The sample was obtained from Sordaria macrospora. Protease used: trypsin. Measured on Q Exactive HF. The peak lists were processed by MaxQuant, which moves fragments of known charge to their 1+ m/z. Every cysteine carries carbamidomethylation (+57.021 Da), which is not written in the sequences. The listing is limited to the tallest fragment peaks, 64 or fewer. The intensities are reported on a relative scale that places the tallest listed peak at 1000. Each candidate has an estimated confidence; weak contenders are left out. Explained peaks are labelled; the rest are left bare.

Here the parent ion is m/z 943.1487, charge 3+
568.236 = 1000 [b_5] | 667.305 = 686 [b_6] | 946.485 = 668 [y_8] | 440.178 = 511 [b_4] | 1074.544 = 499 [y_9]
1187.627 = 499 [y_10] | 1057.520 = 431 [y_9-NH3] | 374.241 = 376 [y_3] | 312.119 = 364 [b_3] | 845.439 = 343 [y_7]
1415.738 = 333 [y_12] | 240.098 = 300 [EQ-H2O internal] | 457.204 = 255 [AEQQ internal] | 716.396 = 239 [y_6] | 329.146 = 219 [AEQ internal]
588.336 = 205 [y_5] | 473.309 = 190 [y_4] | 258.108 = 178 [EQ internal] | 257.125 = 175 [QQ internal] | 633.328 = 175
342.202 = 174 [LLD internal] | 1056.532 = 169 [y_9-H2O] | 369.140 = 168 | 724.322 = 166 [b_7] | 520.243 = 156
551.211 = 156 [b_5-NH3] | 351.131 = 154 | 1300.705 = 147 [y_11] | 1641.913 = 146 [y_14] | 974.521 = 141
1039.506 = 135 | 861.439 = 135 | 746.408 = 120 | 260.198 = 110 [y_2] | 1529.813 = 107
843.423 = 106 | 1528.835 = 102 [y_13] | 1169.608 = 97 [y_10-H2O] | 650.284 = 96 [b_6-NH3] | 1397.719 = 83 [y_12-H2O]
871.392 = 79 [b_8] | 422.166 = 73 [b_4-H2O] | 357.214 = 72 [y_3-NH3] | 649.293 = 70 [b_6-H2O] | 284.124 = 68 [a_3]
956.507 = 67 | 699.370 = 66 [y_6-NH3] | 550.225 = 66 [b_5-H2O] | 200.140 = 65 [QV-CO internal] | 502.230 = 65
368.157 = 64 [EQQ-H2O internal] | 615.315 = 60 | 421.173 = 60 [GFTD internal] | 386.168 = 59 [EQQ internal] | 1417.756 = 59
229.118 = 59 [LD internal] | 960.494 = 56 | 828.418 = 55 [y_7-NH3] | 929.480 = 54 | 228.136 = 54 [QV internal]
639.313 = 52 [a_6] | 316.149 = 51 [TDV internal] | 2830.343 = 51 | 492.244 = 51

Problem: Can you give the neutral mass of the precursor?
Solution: A neutral mass of 2826.424 Da follows from (m/z − 1.00728) × 3.

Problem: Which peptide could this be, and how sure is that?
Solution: {"[Gln->pyro-Glu]-QAEQQVGFTDVLLDLLQTEQDVNLK": "99%"}

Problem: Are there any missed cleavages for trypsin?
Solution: Zero missed sites.

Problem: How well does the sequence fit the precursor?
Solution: theoretical_mz=943.1502; error=-1.6 ppm.

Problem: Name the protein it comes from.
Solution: Importin N-terminal domain-containing protein (SMACR_05388, A0A8S8ZIZ8), residues 30 to 54.